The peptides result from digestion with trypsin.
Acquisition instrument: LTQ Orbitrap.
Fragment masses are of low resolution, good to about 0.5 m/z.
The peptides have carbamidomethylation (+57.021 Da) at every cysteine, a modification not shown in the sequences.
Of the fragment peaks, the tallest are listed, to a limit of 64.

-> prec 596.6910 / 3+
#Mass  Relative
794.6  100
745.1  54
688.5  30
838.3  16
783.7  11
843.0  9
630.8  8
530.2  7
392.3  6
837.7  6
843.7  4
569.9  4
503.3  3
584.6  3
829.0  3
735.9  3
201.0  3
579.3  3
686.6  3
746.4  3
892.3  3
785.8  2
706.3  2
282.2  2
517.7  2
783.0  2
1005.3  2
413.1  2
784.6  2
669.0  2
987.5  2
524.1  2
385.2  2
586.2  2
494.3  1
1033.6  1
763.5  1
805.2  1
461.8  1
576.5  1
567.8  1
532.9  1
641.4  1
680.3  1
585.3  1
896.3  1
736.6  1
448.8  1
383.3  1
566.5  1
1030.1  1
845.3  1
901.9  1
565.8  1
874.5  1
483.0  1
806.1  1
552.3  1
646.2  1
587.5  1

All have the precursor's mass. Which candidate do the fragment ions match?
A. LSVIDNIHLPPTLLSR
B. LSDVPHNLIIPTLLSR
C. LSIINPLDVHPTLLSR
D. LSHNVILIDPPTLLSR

A = LSVIDNIHLPPTLLSR. b and y ions matched in the spectrum: 19 for A, 7 for B, 7 for C and 11 for D.

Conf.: 0.99
Ions assigned: 686.6 = y(6), 783.7 = y(7), 392.3 = y(7)²⁺, 630.8 = y(11)²⁺, 688.5 = y(12)²⁺, 745.1 = y(13)²⁺, 794.6 = y(14)²⁺, 530.2 = y(14)³⁺, 838.3 = y(15)²⁺, 201.0 = b(2), 892.3 = b(8), 503.3 = b(9)²⁺, 735.9 = y(13)-H2O²⁺, 829.0 = y(15)-H2O²⁺, 282.2 = b(3)-H2O, 784.6 = y(7)+i